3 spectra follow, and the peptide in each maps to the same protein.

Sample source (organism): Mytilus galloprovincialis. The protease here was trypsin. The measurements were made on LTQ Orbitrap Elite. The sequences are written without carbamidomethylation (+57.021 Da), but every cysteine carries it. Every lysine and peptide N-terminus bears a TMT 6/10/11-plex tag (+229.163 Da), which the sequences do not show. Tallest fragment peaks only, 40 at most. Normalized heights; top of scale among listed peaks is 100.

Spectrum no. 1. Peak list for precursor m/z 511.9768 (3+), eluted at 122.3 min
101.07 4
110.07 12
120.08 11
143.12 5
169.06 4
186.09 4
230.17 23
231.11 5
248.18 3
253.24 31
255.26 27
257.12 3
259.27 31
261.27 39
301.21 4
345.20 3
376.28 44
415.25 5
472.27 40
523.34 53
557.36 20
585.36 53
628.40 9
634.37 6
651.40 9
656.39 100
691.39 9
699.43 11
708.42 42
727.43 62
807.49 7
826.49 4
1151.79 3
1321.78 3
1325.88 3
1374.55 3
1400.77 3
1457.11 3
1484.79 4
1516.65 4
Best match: ANGLAAVGQFK
Conf.: confident, 99%
Peak annotations: {"b5": 656.39, "b6": 727.43, "b4": 585.36, "y2": 523.34, "y1": 376.28, "y4": 708.42, "b3": 472.27, "cleaved tag": 230.17, "a4": 557.36, "a6": 699.43, "imm(F)": 120.08, "a5": 628.40, "y4-NH3": 691.39, "y3": 651.40, "y5": 807.49, "y3-NH3": 634.37, "b2": 415.25, "internal GQ": 186.09, "imm(Q)": 101.07, "b7": 826.49, "b1": 301.21}

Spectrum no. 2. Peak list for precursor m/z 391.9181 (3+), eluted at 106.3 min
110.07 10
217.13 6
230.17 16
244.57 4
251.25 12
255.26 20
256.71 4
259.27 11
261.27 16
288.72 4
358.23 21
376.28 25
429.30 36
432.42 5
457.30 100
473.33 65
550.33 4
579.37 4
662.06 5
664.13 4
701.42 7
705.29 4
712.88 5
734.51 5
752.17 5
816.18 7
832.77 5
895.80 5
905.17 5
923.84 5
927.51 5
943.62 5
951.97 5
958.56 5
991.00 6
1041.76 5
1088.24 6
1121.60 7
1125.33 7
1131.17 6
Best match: AGVPFPK
Conf.: probable, 90%
Peak annotations: {"b3": 457.30, "y2": 473.33, "a3": 429.30, "y1": 376.28, "b2": 358.23, "cleaved tag": 230.17, "b5": 701.42}

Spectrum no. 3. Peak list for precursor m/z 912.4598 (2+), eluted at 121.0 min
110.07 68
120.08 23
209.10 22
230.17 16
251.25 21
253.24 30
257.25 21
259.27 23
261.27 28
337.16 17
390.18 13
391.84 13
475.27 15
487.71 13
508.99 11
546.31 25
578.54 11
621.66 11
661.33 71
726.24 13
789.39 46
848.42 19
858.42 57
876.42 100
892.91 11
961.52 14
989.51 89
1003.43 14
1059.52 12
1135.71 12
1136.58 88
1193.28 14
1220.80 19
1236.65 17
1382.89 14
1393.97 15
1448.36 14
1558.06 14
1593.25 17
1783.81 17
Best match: SSAADQSLFVAQHAY
Conf.: confident, 99%
Peak annotations: {"b7": 876.42, "b8": 989.51, "b9": 1136.58, "b5": 661.33, "imm(H)": 110.07, "b7-H2O": 858.42, "b6": 789.39, "b4": 546.31, "imm(F)": 120.08, "internal HA": 209.10, "a7": 848.42, "internal AQH": 337.16, "cleaved tag": 230.17, "b3": 475.27, "y3": 390.18}

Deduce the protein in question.
Fructose-bisphosphate aldolase (MGAL_10B028849, A0A8B6BVI8).

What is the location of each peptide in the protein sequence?
AGVPFPK (92-98), ANGLAAVGQFK (336-346), SSAADQSLFVAQHAY (351-365).

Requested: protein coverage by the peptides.
33 out of 365 residues (9%).